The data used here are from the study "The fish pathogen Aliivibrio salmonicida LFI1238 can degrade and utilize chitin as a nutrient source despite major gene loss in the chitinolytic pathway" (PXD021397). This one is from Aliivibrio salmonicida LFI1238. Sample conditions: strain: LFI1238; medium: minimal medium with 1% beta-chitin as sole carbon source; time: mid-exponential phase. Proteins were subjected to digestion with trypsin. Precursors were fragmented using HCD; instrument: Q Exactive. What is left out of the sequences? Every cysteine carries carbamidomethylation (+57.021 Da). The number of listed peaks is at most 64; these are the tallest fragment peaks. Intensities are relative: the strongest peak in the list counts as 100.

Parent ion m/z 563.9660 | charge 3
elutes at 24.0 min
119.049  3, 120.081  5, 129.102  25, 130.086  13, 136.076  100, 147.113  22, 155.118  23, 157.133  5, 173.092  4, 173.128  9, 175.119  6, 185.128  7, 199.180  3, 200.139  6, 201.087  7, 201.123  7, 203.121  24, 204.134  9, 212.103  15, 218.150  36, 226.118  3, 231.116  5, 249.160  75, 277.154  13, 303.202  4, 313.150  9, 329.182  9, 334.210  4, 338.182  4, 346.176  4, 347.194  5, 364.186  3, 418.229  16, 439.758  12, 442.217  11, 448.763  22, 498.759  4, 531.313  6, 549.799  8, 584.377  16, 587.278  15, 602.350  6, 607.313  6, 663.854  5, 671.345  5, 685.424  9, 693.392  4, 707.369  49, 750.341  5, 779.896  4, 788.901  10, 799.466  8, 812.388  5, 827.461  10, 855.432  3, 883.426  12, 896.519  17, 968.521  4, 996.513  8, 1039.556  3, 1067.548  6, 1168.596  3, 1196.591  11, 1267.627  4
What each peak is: 129.102 -> y(1)-H2O, 130.086 -> y(1)-NH3, 136.076 -> immonium Y, 147.113 -> y(1), 157.133 -> internal-AI-CO, 173.092 -> internal-AE-CO, 185.128 -> internal-AI, 200.139 -> y(2)-H2O, 201.087 -> internal-AE, 201.123 -> y(2)-NH3, 218.150 -> y(2), 226.118 -> internal-PQ, 249.160 -> a(2), 277.154 -> b(2), 329.182 -> y(3)-H2O, 346.176 -> b(3)-H2O, 347.194 -> y(3), 364.186 -> b(3), 418.229 -> y(4), 531.313 -> y(5), 549.799 -> y(10)²⁺, 602.350 -> y(6), 607.313 -> y(11)²⁺, 663.854 -> y(12)²⁺, 707.369 -> y(13)²⁺, 779.896 -> y(14)-H2O²⁺, 788.901 -> y(14)²⁺, 827.461 -> y(8), 1196.591 -> y(11)-NH3
Proposed sequence: LYSIDRDPQAIAEAK (confidence 0.99)
Theoretical neutral mass: 1688.8733 Da
Precursor mass error: +1.7 ppm
Bond coverage: 12 of 14
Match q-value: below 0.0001
Neutral mass: 1688.876 Da